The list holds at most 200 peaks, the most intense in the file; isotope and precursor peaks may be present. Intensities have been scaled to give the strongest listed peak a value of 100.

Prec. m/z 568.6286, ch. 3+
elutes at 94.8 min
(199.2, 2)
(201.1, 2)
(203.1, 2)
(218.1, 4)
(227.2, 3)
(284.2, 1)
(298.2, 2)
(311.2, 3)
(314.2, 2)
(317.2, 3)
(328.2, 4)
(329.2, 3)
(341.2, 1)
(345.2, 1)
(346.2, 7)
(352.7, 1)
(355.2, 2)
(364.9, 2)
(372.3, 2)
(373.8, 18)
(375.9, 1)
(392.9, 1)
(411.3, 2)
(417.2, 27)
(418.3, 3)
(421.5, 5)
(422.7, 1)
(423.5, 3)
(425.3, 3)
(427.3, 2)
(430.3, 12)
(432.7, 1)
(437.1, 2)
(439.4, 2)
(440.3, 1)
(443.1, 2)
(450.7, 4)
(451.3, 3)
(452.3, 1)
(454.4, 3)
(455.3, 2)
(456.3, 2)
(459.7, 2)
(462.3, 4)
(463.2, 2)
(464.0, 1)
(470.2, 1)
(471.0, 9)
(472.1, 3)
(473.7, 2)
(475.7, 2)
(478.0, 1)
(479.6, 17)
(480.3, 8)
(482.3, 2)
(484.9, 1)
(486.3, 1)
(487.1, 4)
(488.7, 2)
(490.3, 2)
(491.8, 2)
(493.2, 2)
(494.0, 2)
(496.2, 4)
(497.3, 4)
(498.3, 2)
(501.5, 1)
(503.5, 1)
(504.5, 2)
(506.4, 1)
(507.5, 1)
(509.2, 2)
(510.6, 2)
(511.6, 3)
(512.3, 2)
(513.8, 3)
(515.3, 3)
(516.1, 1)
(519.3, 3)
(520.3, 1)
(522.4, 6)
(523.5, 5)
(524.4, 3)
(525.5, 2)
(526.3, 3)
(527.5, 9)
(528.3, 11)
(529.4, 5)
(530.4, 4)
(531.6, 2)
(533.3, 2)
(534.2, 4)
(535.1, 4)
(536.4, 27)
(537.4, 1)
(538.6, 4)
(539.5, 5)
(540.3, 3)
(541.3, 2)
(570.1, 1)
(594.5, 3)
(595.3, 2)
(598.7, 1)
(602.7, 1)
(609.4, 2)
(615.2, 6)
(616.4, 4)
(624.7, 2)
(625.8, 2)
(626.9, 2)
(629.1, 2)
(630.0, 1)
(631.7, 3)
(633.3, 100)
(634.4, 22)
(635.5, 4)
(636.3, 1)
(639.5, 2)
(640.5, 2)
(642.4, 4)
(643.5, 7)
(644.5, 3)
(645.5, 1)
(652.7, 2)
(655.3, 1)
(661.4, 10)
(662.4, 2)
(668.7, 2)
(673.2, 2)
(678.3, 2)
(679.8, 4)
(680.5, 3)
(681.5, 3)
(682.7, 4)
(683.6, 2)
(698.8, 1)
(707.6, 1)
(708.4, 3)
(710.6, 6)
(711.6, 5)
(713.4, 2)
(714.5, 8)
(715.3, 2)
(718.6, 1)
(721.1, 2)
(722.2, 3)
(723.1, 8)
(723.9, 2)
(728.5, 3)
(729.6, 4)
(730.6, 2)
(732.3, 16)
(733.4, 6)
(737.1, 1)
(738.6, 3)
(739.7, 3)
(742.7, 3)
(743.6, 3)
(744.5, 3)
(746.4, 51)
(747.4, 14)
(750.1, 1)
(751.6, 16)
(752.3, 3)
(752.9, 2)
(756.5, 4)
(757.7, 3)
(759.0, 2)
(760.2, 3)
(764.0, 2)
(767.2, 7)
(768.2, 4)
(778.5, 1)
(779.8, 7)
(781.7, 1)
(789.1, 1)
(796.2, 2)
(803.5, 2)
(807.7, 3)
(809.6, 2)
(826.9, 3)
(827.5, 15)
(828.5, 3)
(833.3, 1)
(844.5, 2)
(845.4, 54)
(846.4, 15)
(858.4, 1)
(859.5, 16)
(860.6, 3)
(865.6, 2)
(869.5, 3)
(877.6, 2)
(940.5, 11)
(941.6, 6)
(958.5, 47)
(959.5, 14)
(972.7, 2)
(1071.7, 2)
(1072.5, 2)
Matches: {"SDTDEIAIIISEAQAK": "99%"}
PTMs: none
Formula: C72H122N18O29
Mass error: +0.9 ppm
Explained intensity: 55%
Residues whose order the peaks leave open: S1-D2, T3-I6, S11-E12, A15-K16
Labelled peaks: 218.1 y2 | 346.2 y3 | 417.2 y4 | 633.3 y6 | 746.4 y7 | 373.8 y7++ | 859.5 y8 | 430.3 y8++ | 751.6 y14++ | 661.4 b6 | 732.3 b7 | 845.4 b8 | 958.5 b9 | 479.6 b9++ | 1071.7 b10 | 536.4 b10++ | 528.3 y5-H2O | 940.5 b9-H2O | 471.0 b9-H2O++ | 527.5 b10-H2O++ | 418.3 y4 M+1 | 529.4 y5-H2O M+1 | 634.4 y6 M+1 | 662.4 b6 M+1 | 733.4 b7 M+1 | 747.4 y7 M+1 | 846.4 b8 M+1 | 860.6 y8 M+1 | 941.6 b9-H2O M+1 | 959.5 b9 M+1 | 1072.5 b10 M+1

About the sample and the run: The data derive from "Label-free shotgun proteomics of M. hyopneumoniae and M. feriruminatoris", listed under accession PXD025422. The study's record names Mesomycoplasma hyopneumoniae 232 and Mycoplasma feriruminatoris. Recorded for this sample: strain: 232; material: cells; medium: Hayflick medium without glucose with 0.5% sodium pyruvate; time: 48 h growth. Proteins were proteolysed with trypsin. Setup: LTQ Orbitrap Velos, CID. Fragment m/z values are accurate only to about 0.5.